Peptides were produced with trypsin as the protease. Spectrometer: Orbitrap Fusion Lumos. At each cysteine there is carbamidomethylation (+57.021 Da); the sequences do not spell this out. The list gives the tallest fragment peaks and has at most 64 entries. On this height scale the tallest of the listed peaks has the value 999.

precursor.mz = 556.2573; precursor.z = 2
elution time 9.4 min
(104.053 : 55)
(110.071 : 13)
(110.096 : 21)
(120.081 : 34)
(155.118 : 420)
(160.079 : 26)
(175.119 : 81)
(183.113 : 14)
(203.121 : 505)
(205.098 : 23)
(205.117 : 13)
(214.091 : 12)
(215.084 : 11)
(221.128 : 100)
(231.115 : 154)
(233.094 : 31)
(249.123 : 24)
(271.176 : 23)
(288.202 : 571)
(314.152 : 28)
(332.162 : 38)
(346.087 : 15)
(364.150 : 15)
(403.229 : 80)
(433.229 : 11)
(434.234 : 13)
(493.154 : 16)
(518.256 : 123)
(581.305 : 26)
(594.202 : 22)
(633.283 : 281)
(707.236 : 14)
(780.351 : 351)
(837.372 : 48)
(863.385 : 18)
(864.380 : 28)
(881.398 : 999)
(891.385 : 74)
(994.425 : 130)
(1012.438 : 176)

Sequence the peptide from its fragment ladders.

The precursor ion at m/z 556.2573 carries charge 2+, so its neutral mass is 1110.500 Da.

The y ladder begins at 19.018 (water plus a proton) and is read from the C-terminus:
y1 175.119: +156.101 = R
y2 288.202: +113.083 = L/I
y3 403.229: +115.027 = D
y4 518.256: +115.027 = D
y5 633.283: +115.027 = D
y6 780.351: +147.068 = F
y7 881.398: +101.047 = T
y8 1012.438: +131.040 = M
What is left from the last y ion to MH+: 99.07 = V

b ladder (N-terminus first), start = proton (1.007):
b2 231.115: +230.108 = possibly E + T, or M + V (order not shown)
b3 332.162: +101.047 = T

Match = VMTFDDDIR, mass (calc.) = 1110.502 Da. The ladders do not distinguish L from I.

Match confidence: very high
What each peak is: imm. M = 104.053, imm. F = 120.081, y1 = 175.119, a2 = 203.121, int. MT-CO = 205.098, int. MT-H2O = 215.084, int. TF-CO = 221.128, b2 = 231.115, int. MT = 233.094, int. TF = 249.123, y2-NH3 = 271.176, y2 = 288.202, b3-H2O = 314.152, b3 = 332.162, int. DDD = 346.087, int. TFD = 364.150, y3 = 403.229, int. FDDD = 493.154, y4 = 518.256, y5 = 633.283, y6 = 780.351, y7-H2O = 863.385, y7-NH3 = 864.380, y7 = 881.398, y8-H2O = 994.425, y8 = 1012.438